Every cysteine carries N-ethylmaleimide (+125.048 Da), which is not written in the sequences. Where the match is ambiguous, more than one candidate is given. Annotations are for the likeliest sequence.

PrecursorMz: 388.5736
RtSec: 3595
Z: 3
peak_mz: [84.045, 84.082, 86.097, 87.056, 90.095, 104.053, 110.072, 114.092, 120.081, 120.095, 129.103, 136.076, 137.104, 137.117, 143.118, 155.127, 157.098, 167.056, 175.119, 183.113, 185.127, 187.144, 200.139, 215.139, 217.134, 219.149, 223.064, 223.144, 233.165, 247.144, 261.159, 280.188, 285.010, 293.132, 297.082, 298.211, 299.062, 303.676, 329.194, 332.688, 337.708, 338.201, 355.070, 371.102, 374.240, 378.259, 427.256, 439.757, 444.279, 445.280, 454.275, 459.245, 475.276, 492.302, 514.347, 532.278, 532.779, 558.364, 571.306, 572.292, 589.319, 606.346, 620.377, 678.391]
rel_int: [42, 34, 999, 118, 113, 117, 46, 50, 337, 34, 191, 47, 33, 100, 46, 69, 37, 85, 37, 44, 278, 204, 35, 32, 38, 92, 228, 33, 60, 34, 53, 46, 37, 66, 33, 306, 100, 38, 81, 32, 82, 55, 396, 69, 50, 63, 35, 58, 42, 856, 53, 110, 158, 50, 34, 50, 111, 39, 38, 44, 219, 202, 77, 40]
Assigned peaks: 185.127 y1 +R[+10.0083] | 298.211 y2 +L | 445.280 y3 +F | 223.144 y3^2 | 558.364 y4 +I | 378.259 b3 +K[+8.0142]QI | 492.302 b4 +N | 606.346 b5 +N | 303.676 b5^2 | 475.276 b4-NH3 | 589.319 b5-NH3 | 233.165 internal IF-CO | 261.159 internal IF | 84.045 imm(Q-NH3) | 86.097 imm(L/I) | 87.056 imm(N) | 120.081 imm(F)
Candidates: {"K[+8.0142]QINNIFLR[+10.0083]": "confident, 99%"}
Modifications: a heavy SILAC label on K1 and a heavy SILAC label on R9
Molecular formula: C40[13C]12H88N10[15N]6O13
Bond coverage: 6 of 8
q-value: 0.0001
Organism: Drosophila melanogaster
Order taken from the database: K1-I3

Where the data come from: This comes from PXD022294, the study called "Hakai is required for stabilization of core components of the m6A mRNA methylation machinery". The sample was taken from Drosophila melanogaster. Sample details: strain: S2R+; material: cells; silac mix: Hakai knockdown (heavy) vs lacZ control knockdown (light), forward. The digest was prepared with trypsin. Instrument: Q Exactive Plus; fragmentation: HCD.